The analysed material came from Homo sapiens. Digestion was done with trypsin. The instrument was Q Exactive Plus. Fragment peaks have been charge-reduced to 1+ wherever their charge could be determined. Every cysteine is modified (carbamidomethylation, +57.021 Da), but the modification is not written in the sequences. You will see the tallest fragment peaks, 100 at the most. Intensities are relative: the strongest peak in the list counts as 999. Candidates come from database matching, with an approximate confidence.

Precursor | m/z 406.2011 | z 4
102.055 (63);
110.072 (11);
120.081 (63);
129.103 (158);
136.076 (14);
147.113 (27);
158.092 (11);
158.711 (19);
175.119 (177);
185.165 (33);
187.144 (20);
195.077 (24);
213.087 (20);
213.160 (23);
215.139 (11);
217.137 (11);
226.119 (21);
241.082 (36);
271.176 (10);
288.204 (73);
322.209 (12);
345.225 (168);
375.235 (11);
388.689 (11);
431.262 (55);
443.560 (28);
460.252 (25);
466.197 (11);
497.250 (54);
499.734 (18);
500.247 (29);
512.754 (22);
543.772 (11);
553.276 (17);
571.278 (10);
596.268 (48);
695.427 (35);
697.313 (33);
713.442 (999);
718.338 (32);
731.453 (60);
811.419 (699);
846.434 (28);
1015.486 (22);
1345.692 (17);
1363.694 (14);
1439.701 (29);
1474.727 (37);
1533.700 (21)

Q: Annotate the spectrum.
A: a1 (102.055), immonium F (120.081), y1-NH3 (158.092), y1 (175.119), b2-H2O (241.082), y2-NH3 (271.176), y2 (288.204), y3 (345.225), y4 (460.252), y8(2+) (497.250), internal ENKQ (500.247), y6 (718.338), y7 (846.434), b8-H2O (1015.486), y11-H2O (1345.692), y11 (1363.694), y12-H2O (1474.727)

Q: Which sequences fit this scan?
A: EENKQFKEEDGLR
Chance of being right: 0.99

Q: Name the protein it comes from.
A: Vesicle-associated membrane protein-associated protein B/C (VAPB, O95292), residues 185 to 197.